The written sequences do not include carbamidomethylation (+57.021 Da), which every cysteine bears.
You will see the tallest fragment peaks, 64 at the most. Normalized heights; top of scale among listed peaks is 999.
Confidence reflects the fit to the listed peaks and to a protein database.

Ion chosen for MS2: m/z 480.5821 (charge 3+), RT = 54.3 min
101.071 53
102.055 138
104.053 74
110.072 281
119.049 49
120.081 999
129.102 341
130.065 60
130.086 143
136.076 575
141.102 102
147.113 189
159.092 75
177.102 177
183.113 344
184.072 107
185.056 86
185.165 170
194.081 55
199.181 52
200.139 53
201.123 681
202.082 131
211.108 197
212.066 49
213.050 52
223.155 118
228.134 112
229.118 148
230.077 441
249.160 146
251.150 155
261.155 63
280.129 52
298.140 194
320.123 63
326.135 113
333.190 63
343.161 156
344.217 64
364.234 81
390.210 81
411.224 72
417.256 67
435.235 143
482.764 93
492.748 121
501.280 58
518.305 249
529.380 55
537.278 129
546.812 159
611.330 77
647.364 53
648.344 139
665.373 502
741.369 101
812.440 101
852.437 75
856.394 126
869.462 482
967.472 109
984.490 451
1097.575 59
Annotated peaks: 147.113: y1 | 261.155: y2 | 417.256: y3 | 518.305: y4 | 665.373: y5 | 333.190: y5^2+ | 812.440: y6 | 869.462: y7 | 435.235: y7^2+ | 984.490: y8 | 492.748: y8^2+ | 1097.575: y9 | 228.134: b2 | 343.161: b3 | 129.102: y1-18 | 130.086: y1-17 | 501.280: y4-17 | 647.364: y5-18 | 648.344: y5-17 | 852.437: y7-17 | 967.472: y8-17 | 211.108: b2-17 | 326.135: b3-17 | 200.139: a2 | 201.123: int DI-28 | 202.082: int ND-28 | 229.118: int DI | 230.077: int ND | 320.123: int DGF | 120.081: imm. F
Putative peptide: LNDIDGFFTRNK
P(correct): 99%
Lower-ranked matches: none
Modified residues: none
Precursor error: +2.8 ppm
Bonds covered: 10 of 11
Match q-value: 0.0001
Observed mass: 1438.724 Da
Residues the ladder does not order: L1-N2

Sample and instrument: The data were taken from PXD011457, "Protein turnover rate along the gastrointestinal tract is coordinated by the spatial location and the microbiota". Biological source: Mus musculus. Experimental condition: fraction: SAX fraction pH 3. Enzyme: trypsin. Acquired with HCD fragmentation.